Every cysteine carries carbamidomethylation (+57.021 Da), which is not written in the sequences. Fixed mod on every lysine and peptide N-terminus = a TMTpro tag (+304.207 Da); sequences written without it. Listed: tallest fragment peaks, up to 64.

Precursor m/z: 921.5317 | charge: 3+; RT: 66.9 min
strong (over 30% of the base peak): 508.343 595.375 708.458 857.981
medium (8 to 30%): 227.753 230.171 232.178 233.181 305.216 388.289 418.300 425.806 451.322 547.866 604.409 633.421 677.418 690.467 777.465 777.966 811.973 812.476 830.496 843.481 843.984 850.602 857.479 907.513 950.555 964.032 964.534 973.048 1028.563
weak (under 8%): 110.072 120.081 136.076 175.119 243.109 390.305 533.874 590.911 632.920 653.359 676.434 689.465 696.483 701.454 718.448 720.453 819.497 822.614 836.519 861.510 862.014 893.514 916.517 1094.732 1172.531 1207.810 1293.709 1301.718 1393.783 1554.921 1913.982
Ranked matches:
1. LKPFLGSSDCVNQISGK (firm)
PTMs: only the fixed ones
Error: +4.1 ppm
Intensity explained: 63%
Backbone bonds with an ion: 14 of 16
Protein match: Oxysterol-binding protein-related protein 8 (OSBPL8, Q9BZF1)
Protein's organism: Homo sapiens
Measured neutral mass: 2761.573 Da
Interpreted peaks: 120.081 [imm. F], 243.109 [internal NQ], 305.216 [intact tag], 390.305 [a1], 418.300 [b1], 425.806 [b2^2+], 451.322 [y1], 508.343 [y2], 547.866 [b4^2+], 595.375 [y3], 604.409 [b5^2+], 632.920 [b6^2+], 676.434 [b7^2+], 708.458 [y4], 777.465 [b9^2+], 777.966 [b9^2+ isotope], 819.497 [y5-NH3], 822.614 [a2], 836.519 [y5], 850.602 [b2], 857.479 [b10^2+], 857.981 [b10^2+ isotope], 950.555 [y6], 964.032 [b12^2+], 964.534 [b12^2+ isotope], 1094.732 [b4], 1207.810 [b5]

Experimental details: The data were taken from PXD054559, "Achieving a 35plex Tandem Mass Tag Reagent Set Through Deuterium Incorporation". The material is from Homo sapiens. The sample: material: cells. Protease for the digest: trypsin. Fragmentation was done with HCD.